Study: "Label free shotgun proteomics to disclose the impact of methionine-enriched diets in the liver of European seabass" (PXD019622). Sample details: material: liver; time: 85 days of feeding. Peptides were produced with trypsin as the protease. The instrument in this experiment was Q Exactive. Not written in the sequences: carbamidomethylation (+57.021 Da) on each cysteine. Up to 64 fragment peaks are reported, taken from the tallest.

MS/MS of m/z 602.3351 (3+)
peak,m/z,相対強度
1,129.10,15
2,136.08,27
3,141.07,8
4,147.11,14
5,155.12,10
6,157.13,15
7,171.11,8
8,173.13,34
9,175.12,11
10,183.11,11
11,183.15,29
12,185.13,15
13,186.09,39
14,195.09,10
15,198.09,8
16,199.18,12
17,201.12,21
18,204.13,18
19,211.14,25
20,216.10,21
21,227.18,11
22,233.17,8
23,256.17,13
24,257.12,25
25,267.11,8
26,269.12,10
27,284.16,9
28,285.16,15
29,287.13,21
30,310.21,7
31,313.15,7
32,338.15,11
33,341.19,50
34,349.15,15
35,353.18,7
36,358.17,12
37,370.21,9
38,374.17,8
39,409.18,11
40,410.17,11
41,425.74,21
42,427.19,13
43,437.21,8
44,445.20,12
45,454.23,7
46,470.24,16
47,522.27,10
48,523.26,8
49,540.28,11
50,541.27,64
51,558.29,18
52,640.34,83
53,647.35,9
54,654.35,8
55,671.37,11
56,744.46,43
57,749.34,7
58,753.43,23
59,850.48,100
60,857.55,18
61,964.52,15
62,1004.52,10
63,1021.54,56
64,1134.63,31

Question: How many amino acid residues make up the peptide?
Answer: Number of residues: 18.

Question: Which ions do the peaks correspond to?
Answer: y1 +K 147.11, y2 +G 204.13, y3 +H 341.19, y4 +E 470.24, y5 +A 541.27, y6 +V 640.34, y7 +L 753.43, y8 +P 850.48, y8++ 425.74, y9 +N 964.52, y10 +G 1021.54, y11 +L 1134.63, b2 +LS 201.12, b6 558.29, b7 +I 671.37, y1-H2O 129.10, y10-NH3 1004.52, b2-H2O 183.11, b3-H2O 284.16, b6-H2O 540.28, b7-NH3 654.35, a2 173.13, int(AI-CO) 157.13, int(LG) 171.11, int(PL-CO) 183.15, int(AI) 185.13, int(NA) 186.09, int(HG) 195.09, int(TN-H2O) 198.09, int(IL-CO) 199.18, int(PL) 211.14, int(TN) 216.10, int(IL) 227.18, int(AAI) 256.17, int(NAA) 257.12, int(EH) 267.11, int(GNP) 269.12, int(LGN) 285.16, int(TNA) 287.13, int(PLV) 310.21, int(AEH) 338.15, int(TNAA) 358.17, int(NAAI) 370.21, int(STNA) 374.17, int(VAEH) 437.21, int(PLVAEH) 647.35

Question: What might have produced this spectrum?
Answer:
  LSTNAAILGNPLVAEHGK - firm

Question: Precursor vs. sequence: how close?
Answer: The mass error is -0.5 ppm, as the calculated m/z is 602.3354.

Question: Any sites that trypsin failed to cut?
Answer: Count: 0.